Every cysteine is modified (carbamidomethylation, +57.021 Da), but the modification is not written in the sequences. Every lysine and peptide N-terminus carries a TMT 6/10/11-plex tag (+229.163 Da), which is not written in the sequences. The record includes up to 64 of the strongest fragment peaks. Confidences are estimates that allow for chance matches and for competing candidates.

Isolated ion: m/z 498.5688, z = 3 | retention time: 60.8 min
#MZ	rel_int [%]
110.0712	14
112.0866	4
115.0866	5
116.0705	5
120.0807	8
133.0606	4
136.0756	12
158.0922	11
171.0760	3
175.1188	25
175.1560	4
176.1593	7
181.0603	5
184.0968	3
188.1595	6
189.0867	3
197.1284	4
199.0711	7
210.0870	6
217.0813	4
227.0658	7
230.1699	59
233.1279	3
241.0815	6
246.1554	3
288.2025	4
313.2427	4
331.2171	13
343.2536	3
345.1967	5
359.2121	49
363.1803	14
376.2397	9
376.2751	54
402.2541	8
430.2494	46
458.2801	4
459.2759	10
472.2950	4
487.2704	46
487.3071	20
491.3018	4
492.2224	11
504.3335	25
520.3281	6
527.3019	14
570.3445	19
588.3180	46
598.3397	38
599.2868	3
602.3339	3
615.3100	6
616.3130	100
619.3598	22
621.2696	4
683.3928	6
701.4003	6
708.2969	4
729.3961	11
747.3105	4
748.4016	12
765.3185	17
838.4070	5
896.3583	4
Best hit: EAPAMGSEEGMR
Conf.: 99%
Competing matches: n/a
Mods: only the fixed ones
Molecular formula: C57[13C]4H101N16[15N]O22S2
Monoisotopic mass: 1492.6853 Da
Mass error: -0.5 ppm
Intensity explained: 39%
Backbone bonds with an ion: 10 of 11
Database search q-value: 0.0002
From protein: Mitotic deacetylase-associated SANT domain protein (MIDEAS, Q6PJG2)
Taxon: Homo sapiens
Order taken from the database: G10-M11
Peaks accounted for: Imm-R-NH3 = 112.0866, y1-NH3 = 158.0922, y1 = 175.1188, whole tag = 230.1699, a1 = 331.2171, b1 = 359.2121, y3 = 363.1803, a2 = 402.2541, b2 = 430.2494, y4 = 492.2224, b3 = 527.3019, a4 = 570.3445, b4 = 598.3397, y5 = 621.2696, y6 = 708.2969, y7-H2O = 747.3105, y7 = 765.3185, y8 = 896.3583

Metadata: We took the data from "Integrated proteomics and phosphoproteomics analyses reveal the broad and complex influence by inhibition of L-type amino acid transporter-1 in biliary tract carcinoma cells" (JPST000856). The origin of the sample is Homo sapiens. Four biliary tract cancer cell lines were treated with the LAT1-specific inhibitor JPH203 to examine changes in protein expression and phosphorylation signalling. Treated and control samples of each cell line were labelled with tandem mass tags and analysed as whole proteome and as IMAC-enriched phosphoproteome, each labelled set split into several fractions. Cells treated with JPH203 for 1 day; proteins digested, TMT-labelled, phosphopeptides enriched by immobilized metal affinity chromatography (IMAC) or whole proteome analysed; fractionated; LC-MS/MS on Q Exactive with MS2-based TMT quantitation. Recorded for this sample: strain: KKU-213; material: biliary tract cancer cells; extract: whole proteome. Proteins were digested with trypsin. Instrument | Q Exactive.